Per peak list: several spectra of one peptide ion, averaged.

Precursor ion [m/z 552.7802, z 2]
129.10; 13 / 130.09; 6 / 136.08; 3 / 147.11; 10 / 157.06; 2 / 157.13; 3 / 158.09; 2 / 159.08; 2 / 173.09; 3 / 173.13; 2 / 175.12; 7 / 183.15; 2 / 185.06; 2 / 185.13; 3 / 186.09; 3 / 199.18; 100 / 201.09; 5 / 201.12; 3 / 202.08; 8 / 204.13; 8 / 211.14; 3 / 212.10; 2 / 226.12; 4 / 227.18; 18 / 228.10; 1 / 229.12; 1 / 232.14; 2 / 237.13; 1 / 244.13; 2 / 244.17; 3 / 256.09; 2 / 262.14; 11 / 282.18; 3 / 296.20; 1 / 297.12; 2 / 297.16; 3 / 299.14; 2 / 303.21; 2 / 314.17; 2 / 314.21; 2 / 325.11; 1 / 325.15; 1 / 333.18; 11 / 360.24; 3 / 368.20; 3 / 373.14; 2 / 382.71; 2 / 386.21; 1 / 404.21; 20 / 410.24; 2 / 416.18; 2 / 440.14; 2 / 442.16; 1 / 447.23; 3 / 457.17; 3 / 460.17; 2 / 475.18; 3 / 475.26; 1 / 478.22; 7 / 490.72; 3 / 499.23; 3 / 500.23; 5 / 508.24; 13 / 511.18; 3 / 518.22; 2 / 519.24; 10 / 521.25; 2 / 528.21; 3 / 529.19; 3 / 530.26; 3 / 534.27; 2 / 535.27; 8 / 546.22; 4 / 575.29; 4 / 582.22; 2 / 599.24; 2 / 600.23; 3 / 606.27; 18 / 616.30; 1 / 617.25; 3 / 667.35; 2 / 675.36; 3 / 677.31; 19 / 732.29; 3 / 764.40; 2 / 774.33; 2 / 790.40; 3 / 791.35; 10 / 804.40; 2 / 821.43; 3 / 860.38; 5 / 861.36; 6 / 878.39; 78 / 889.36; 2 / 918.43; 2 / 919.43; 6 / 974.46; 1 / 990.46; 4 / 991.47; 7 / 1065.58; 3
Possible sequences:
#1 LISNASDAADK [99%]
Modified residues: none | Calculated mass: 1103.5459 Da | Explained intensity: 64% | Protein's organism: Escherichia coli | Order not fixed by the main ion series: none
Assigned peaks: a2+ 199.18; y9+ 878.39; y4+ 404.21; y7+ 677.31; y6+ 606.27; b2+ 227.18; y1-H2O+ 129.10; y3+ 333.18; y2+ 262.14; y5+ 519.24; y8+ 791.35; y1+ 147.11; internal SN 202.08; y10+ 991.47; y9-NH3+ 861.36; y1-NH3+ 130.09; y9-H2O+ 860.38; internal IS 201.12; internal NA 186.09; y2-H2O+ 244.13; internal NA-CO 158.09; b4-H2O+ 410.24; b3+ 314.21; y8-NH3+ 774.33; internal AS 159.08; internal IS-CO 173.13; internal DAAD 373.14; y4-H2O+ 386.21; b3-H2O+ 296.20

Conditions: Sample source (organism): Escherichia coli. The method of fragmentation was HCD.